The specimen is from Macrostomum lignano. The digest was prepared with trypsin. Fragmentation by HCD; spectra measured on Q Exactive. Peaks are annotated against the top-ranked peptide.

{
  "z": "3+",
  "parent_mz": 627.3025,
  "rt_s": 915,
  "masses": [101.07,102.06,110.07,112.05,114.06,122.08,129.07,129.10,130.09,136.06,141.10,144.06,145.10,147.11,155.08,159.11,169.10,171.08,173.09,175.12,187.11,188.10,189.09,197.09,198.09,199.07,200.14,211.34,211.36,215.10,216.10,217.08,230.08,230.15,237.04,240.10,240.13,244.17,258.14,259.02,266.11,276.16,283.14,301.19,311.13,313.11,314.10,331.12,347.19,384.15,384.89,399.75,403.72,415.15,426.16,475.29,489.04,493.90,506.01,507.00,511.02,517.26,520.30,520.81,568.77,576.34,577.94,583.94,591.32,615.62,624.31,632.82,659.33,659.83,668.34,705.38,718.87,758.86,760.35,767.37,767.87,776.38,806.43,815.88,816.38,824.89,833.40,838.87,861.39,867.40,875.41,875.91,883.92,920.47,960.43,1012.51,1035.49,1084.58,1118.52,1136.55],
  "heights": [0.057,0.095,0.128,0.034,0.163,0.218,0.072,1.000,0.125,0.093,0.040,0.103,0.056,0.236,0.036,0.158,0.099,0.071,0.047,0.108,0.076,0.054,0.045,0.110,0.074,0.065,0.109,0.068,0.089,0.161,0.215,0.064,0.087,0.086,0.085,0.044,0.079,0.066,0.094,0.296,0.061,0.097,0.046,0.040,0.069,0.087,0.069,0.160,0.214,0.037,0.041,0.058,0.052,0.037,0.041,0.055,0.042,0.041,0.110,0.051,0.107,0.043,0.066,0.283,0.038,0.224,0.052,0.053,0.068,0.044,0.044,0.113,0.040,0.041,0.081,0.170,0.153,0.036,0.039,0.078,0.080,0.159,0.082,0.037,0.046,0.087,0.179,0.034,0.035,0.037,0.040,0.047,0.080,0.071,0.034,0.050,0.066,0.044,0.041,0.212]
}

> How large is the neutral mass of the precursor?
Result 1878.886 Da; calc: (m/z − 1.00728) × 3.

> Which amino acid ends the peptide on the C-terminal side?
The residue is lysine (K).

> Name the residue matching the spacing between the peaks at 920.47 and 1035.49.
Difference 115.02, in line with aspartate (D) (residue mass 115.03).

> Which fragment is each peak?
147.11 = y1 +K, 276.16 = y2 +E, 347.19 = y3 +A, 475.29 = y4 +K, 576.34 = y5 +T, 705.38 = y6 +E, 806.43 = y7 +T, 403.72 = y7^2, 920.47 = y8 +N, 1035.49 = y9 +D, 1136.55 = y10 +T, 568.77 = y10^2, 632.82 = y11^2 +K, 668.34 = y12^2 +A, 718.87 = y13^2 +T, 776.38 = y14^2 +D, 833.40 = y15^2 +N, 883.92 = y16^2 +T, 114.06 = b1 +[Acetyl]-A, 215.10 = b2 +T, 960.43 = b9, 867.40 = b16^2, 129.10 = y1-18, 130.09 = y1-17, 258.14 = y2-18, 1118.52 = y10-18, 624.31 = y11-17^2, 659.33 = y12-18^2, 659.83 = y12-17^2, 767.37 = y14-18^2, 767.87 = y14-17^2, 824.89 = y15-17^2, 875.41 = y16-17^2, 197.09 = b2-18, 311.13 = b3-18, 426.16 = b4-18, 187.11 = a2, 301.19 = internal TAK, 313.11 = internal TND-18, 331.12 = internal TND, 102.06 = imm(E), 875.91 = y16-17^2+i

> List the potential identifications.
[Acetyl]-ATNDTAKTDNTETKAEK
Probability: 0.99